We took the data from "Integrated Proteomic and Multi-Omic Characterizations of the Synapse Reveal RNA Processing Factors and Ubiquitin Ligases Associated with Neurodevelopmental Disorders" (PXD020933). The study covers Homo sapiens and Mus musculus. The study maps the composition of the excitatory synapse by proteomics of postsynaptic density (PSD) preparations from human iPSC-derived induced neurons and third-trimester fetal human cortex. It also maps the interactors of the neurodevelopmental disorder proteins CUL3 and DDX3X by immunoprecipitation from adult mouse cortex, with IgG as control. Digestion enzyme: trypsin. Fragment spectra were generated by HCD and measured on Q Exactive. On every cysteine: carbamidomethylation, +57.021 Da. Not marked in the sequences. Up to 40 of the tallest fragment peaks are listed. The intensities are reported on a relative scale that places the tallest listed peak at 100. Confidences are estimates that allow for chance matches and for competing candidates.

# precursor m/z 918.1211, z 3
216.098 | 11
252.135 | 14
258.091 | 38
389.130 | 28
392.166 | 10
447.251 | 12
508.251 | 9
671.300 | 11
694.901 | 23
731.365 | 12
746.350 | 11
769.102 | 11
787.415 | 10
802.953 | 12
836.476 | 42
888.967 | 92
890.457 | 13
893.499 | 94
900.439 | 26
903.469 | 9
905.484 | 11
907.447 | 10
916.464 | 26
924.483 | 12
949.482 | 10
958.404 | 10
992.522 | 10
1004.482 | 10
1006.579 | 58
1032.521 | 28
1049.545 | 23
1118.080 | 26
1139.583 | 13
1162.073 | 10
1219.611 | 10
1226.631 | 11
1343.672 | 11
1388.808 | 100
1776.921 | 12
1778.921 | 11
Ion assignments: 216.098 -> b3, 258.091 -> PC internal, 389.130 -> PCM internal, 447.251 -> y9^2, 671.300 -> b8-H2O, 694.901 -> y14^2, 836.476 -> y8, 888.967 -> y17^2, 893.499 -> y9, 924.483 -> y18^2, 958.404 -> b11-H2O, 1006.579 -> y10, 1032.521 -> y20^2, 1388.808 -> y14, 1776.921 -> y17
Best match: GASTDSGIDTAPCMPATILGPVHLAGSR 0.90
Modifications: only the fixed ones
Mass error: +3.4 ppm
Share of listed intensity explained: 63%
From protein: Signal-induced proliferation-associated 1-like protein 2 (SIPA1L2, Q9P2F8)
Stretches of unproven order: G1-S3, T4-I8, D9-T10, P12-M14, P15-I18, P21-R28